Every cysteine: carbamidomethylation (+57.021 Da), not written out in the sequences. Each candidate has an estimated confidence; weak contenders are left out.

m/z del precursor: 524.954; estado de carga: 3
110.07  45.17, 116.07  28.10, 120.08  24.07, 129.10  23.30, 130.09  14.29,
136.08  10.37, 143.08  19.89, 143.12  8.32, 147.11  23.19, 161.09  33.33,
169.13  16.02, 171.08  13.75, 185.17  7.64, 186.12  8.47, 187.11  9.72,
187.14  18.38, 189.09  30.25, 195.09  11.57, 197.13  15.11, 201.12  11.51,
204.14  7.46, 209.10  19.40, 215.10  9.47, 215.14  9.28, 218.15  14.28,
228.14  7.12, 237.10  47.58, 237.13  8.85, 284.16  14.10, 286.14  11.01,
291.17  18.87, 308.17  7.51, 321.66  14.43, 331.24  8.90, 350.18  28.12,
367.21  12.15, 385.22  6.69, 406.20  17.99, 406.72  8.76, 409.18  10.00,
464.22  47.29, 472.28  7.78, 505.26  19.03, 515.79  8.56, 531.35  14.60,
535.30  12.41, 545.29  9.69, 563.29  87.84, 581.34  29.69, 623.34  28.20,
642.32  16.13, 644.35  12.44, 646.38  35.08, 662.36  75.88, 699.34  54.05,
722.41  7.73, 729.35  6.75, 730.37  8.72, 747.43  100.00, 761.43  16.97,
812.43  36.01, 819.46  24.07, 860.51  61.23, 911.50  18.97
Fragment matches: y_1 147.11, y_2 204.14, y_3 291.17, y_4 406.20, y_5 505.26, y_6 642.32, y_6 2+ 321.66, y_7 699.34, y_8 812.43, y_8 2+ 406.72, y_9 911.50, b_2 237.10, b_3 350.18, b_4 464.22, b_5 563.29, b_6 662.36, b_7 761.43, y_1-H2O 129.10, y_1-NH3 130.09, y_2-H2O 186.12, y_2-NH3 187.11, y_4-NH3 2+ 195.09, b_5-H2O 545.29, b_6-H2O 644.35, a_2 209.10, a_5 535.30, internal VD 215.10, internal IN 228.14, internal HV 237.13, internal IGH 308.17, H immonium 110.07
Potential peptides:
1) [+27.9949]-AHINVVVIGHVDSGK 0.85
PTMs: formylation on the N-terminus; Molecular formula: C69H113N21O21; Calculated mass: 1571.8420 Da; Protein match: Elongation factor 1-alpha (TEF, Q09069); Protein's organism: Sordaria macrospora

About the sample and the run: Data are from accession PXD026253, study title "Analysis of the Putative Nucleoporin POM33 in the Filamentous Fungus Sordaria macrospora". The sample was sourced from Sordaria macrospora. Peptides were produced with trypsin as the protease. Note that the instrument was Q Exactive HF. Fragment peaks have been charge-reduced to 1+ wherever their charge could be determined.